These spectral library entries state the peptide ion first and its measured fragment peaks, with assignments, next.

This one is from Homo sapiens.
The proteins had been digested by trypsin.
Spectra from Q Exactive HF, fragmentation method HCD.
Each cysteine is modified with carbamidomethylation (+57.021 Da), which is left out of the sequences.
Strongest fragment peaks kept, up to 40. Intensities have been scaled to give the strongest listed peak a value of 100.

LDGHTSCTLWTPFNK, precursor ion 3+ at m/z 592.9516
110.072 (29) Imm-H
120.081 (83) Imm-F
129.102 (66) y1-H2O
130.065 (43)
130.087 (30) y1-NH3
136.076 (48)
143.118 (34)
147.113 (60) y1
157.134 (25)
159.092 (95) Imm-W
169.098 (34)
171.113 (27)
175.119 (29)
187.107 (35)
187.144 (41)
199.180 (25)
201.123 (36) a2
215.102 (47)
215.139 (24)
261.156 (33) y2
276.155 (23)
303.265 (24)
330.128 (63)
355.069 (89)
386.165 (26) b7²⁺
387.189 (24)
444.246 (62) y7-H2O²⁺
505.276 (100) y4
518.281 (24)
537.314 (28)
606.326 (37) y5
631.371 (42)
744.453 (47)
792.405 (35) y6
856.467 (25)
872.354 (27) b8
970.436 (22)
972.570 (31)
1071.549 (54)
1087.589 (43)
Conf.: 99%